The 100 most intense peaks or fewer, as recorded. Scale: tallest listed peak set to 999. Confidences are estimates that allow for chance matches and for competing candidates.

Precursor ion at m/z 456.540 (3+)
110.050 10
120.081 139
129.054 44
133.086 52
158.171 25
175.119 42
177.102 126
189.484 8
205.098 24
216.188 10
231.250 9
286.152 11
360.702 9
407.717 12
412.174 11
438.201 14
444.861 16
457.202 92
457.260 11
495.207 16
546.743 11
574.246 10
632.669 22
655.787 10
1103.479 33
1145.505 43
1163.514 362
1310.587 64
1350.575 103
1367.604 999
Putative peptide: GFEELPLC(+57.02)SC(+57.02)R (prob. 0.85)
PTMs: carbamidomethylation on C8 and carbamidomethylation on C10 | Monoisotopic mass: 1366.6010 Da | Matched intensity: 77% | Backbone bonds with an ion: 3 of 10 | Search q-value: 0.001 | Observed mass: 1366.598 Da | Stretches of unproven order: E3-C10
Annotation:
y1 +R	175.12
y9	1163.51
y10 +F	1310.59
y10++	655.79
b2 +GF	205.10
y9-H2O	1145.51
a2	177.10
precursor	1367.60
imm(F)	120.08

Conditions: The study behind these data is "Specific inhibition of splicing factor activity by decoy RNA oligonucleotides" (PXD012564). Organism of origin: Homo sapiens. Conditions of this sample: strain: HEK293; material: nuclear extract; extract: biotinylated RNA oligonucleotide pull-down. Proteins were cut into peptides with trypsin. What were the spectra measured on? Q Exactive. These are deconvoluted peaks, so an ion of higher charge, the precursor included, can appear at its 1+ m/z.